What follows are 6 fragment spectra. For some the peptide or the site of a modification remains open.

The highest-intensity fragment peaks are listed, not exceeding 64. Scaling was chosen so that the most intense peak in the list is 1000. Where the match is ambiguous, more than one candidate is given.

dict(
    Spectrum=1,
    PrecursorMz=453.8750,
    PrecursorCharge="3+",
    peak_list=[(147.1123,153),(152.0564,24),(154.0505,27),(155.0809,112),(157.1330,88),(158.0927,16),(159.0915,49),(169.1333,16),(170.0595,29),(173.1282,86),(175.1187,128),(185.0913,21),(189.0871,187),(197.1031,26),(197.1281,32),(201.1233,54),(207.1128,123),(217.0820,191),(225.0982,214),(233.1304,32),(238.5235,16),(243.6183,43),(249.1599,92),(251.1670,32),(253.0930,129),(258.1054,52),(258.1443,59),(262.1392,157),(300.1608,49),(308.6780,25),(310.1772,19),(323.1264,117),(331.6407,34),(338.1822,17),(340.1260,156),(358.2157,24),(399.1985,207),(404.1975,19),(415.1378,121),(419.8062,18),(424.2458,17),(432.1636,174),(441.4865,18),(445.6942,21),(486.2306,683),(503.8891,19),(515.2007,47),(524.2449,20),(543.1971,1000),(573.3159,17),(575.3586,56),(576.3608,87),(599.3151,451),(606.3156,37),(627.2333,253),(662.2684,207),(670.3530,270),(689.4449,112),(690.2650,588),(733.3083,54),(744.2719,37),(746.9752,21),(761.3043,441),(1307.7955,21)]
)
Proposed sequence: C(cam)RDQ(-nh3)FAISHDK, probability 0.75; alternatively another sequence or form, probability 0.25
Assignments: 147.1123 y1+, 173.1282 internal IS-CO, 197.1031 internal SH-CO, 201.1233 internal IS, 225.0982 internal SH, 243.6183 y4++, 253.0930 internal HD, 262.1392 y2+, 300.1608 y5++, 338.1822 internal ISH, 340.1260 internal SHD, 399.1985 y3+, 415.1378 b3-NH3+, 432.1636 b3+, 486.2306 y4+, 515.2007 a4+, 543.1971 b4+, 599.3151 y5+, 662.2684 a5+, 670.3530 y6+, 690.2650 b5+, 733.3083 a6+, 744.2719 b6-NH3+, 761.3043 b6+

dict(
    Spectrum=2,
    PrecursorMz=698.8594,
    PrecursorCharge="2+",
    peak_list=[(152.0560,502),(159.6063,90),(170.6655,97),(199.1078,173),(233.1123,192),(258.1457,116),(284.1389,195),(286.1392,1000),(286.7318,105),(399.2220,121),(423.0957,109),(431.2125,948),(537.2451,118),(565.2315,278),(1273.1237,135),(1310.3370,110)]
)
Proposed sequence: DGLIVNAPWPTVD, probability 0.85; alternatively another sequence or form, probability 0.15
Mods: none
Matched intensity: 64%
Bond coverage: 4 of 12
Taxon: Caenorhabditis elegans
Residues whose order the peaks leave open: D1-L3, V5-W9, P10-T11, V12-D13
Assignments: 199.1078 internal PT, 233.1123 y2+, 258.1457 a3+, 284.1389 internal PW, 286.1392 b3+, 399.2220 b4+, 431.2125 y4+

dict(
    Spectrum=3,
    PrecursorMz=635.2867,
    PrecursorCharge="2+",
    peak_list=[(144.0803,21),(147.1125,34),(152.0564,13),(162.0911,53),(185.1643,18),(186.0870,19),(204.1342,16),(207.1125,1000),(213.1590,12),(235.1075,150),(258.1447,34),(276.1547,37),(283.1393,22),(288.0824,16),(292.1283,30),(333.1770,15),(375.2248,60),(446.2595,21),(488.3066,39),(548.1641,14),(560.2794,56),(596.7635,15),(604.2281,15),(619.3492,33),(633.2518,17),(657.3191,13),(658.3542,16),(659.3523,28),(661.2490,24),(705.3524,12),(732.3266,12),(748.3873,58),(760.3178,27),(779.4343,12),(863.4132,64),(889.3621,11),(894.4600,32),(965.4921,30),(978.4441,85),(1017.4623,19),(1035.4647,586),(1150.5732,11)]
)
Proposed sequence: SFGN(deam)DEMLVEK, probability 0.99
Mods: deamidation on N4
Matched intensity: 81%
Bond coverage: 9 of 10
Taxon: Caenorhabditis elegans
Residues whose order the peaks leave open: S1-F2
Assignments: 147.1125 y1+, 185.1643 internal LV-CO, 207.1125 a2+, 213.1590 internal LV, 235.1075 b2+, 258.1447 y2-H2O+, 276.1547 y2+, 288.0824 internal GN(deam)D, 292.1283 b3+, 375.2248 y3+, 488.3066 y4+, 619.3492 y5+, 748.3873 y6+, 863.4132 y7+, 978.4441 y8+, 1017.4623 y9-H2O+, 1035.4647 y9+

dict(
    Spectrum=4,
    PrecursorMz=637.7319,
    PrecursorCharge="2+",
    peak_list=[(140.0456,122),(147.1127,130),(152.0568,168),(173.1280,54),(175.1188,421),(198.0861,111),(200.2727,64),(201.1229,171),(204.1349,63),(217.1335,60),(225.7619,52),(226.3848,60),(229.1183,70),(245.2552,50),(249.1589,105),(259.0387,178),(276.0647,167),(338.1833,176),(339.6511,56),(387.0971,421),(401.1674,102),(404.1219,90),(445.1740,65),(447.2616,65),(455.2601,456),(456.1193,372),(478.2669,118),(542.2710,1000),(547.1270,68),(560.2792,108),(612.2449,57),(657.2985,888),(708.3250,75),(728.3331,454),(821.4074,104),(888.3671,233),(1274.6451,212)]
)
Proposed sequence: C(pyrocam)DQC(cam)ADGFYR, probability 0.75; alternatively another sequence or form, probability 0.25
Assignments: 175.1188 y1+, 259.0387 b2+, 338.1833 y2+, 387.0971 b3+, 404.1219 internal DQC(cam), 542.2710 y4+, 547.1270 b4+, 657.2985 y5+, 728.3331 y6+, 888.3671 y7+

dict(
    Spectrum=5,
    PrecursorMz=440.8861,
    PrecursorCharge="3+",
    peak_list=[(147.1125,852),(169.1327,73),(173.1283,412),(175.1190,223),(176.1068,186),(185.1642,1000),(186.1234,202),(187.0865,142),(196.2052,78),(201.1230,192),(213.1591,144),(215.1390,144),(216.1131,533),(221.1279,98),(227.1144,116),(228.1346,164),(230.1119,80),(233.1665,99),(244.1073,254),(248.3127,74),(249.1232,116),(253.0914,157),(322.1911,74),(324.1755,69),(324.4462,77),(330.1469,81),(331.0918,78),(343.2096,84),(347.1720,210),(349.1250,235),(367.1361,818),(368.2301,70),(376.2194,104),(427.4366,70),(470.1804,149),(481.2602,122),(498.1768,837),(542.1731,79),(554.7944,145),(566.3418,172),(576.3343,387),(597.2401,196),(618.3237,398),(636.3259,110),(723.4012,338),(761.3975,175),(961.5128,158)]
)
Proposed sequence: HDNMVFSLTQK as its M+1 isotope, probability 0.99
Mods: none
Matched intensity: 39%
Bond coverage: 7 of 10
Taxon: Caenorhabditis elegans
Residues whose order the peaks leave open: H1-D2, S7-L8, T9-Q10
Assignments: 147.1125 y1+, 253.0914 b2+, 349.1250 b3-H2O+, 367.1361 b3+, 376.2194 y3+, 470.1804 a4+, 498.1768 b4+, 576.3343 y5+, 597.2401 b5+, 723.4012 y6+

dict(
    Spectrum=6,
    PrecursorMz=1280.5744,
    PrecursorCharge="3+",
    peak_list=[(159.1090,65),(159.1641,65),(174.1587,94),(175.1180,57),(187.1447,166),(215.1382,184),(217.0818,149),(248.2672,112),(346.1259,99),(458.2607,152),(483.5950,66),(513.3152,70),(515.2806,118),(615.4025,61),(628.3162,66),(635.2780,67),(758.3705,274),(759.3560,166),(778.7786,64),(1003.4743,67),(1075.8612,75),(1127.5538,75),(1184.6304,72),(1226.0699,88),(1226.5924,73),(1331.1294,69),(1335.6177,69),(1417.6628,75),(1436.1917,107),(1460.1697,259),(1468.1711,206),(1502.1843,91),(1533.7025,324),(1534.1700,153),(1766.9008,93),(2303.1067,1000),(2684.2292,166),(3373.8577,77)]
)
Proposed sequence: TLSEEDVMSYSM(ox)FPTVFDEFETFRQQYGPVDK as its M+1 isotope, probability 0.30; alternatively TLSEEDVM(ox)SYSMFPTVFDEFETFRQQYGPVDK as its M+1 isotope, probability 0.25; alternatively another sequence or form, probability 0.45
Localization is not certain.
Assignments (top candidate): 187.1447 a2+, 215.1382 b2+, 346.1259 internal SEE, 458.2607 y4+, 515.2806 y5+, 1003.4743 y16++, 2303.1067 y19+, 2684.2292 y22+

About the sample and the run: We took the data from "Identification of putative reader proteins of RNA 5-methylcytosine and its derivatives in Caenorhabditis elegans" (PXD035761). This sample is of Caenorhabditis elegans origin. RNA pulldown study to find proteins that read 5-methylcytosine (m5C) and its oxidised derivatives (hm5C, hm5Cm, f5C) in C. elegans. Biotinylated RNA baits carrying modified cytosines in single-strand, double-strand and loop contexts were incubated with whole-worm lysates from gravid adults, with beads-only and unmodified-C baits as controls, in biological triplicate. Cleaved with trypsin. Acquisition was done on Q Exactive. These are deconvoluted peaks, so an ion of higher charge, the precursor included, can appear at its 1+ m/z.